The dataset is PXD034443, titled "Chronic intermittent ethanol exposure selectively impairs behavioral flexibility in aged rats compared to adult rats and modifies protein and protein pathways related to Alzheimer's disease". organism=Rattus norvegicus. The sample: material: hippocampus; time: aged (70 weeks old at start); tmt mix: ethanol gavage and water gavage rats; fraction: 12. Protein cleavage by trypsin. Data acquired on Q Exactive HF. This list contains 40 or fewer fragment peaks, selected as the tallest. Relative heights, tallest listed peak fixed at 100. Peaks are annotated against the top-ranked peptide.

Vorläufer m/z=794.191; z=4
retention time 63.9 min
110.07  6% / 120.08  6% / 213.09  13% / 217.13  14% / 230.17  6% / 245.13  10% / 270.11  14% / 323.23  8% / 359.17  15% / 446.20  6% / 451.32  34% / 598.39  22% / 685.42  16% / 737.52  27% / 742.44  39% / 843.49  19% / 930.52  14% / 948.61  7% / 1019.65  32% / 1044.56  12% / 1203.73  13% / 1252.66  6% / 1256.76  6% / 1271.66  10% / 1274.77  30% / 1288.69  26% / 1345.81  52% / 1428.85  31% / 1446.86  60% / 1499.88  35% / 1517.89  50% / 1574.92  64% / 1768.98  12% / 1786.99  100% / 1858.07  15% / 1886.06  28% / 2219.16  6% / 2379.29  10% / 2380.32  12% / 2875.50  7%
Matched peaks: y1 (451.32), y2 (598.39), y3 (685.42), y4 (742.44), y5 (843.49), y6 (930.52), y7 (1044.56), y9 (1288.69), b1 (737.52), b3 (948.61), b4 (1019.65), b6 (1203.73), b7 (1274.77), b8 (1345.81), b9 (1446.86), b10 (1517.89), b11 (1574.92), b13 (1786.99), b14 (1886.06), y9-NH3 (1271.66), b7-H2O (1256.76), b9-H2O (1428.85), b10-H2O (1499.88), b13-H2O (1768.98), a14 (1858.07), internal PD (213.09), internal PF-CO (217.13), internal PF (245.13), internal GPD (270.11), internal PFN (359.17), internal PFNS (446.20), imm. F (120.08)
Suggested sequence: (+304.21)-K(+304.21)PNAPSAATAGPDVPFNSTGSFK(+304.21) (firm, 99%)
Calculated monoisotopic mass: 3172.7338 Da | Explained intensity: 93% | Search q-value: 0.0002 | From protein: Stonin-2 (Ston2, D4AB66) | Location: 250-272 | Protein's organism: Rattus norvegicus | Order not shown by the fragments: P2-N3, P5-S6, P12-D13, P15-F16